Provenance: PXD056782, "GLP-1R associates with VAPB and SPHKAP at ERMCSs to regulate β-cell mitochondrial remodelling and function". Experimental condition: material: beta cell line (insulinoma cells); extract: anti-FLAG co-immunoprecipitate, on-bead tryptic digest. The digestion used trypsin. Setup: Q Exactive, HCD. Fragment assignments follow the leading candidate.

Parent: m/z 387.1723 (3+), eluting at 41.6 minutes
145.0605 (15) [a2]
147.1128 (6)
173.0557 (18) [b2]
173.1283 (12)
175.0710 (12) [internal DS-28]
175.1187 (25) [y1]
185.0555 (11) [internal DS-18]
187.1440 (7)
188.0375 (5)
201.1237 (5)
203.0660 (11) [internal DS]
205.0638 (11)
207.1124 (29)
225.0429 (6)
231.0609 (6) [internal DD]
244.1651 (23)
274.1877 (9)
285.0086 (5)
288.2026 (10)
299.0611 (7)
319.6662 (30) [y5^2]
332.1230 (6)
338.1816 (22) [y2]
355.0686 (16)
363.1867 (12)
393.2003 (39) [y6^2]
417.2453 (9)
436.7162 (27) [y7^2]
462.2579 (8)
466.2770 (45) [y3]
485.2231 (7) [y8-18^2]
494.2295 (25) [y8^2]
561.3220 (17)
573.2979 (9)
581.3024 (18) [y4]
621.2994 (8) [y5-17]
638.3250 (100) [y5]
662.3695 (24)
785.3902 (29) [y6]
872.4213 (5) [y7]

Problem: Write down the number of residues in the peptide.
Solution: 10 residues long.

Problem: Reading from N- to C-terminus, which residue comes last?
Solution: R = arginine.

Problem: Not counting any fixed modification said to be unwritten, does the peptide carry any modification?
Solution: No modification to report.

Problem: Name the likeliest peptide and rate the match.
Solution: GDDSFGDKYR
Posterior probability: 99%

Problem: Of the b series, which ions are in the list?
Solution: b2.

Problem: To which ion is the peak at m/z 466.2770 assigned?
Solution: The identity of the m/z 466.2770 peak is y3: the last 3 residues (KYR), charge 1+.

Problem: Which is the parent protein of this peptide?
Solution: Eukaryotic translation initiation factor 4B (Eif4b, Q5RKG9), residues 216 to 225.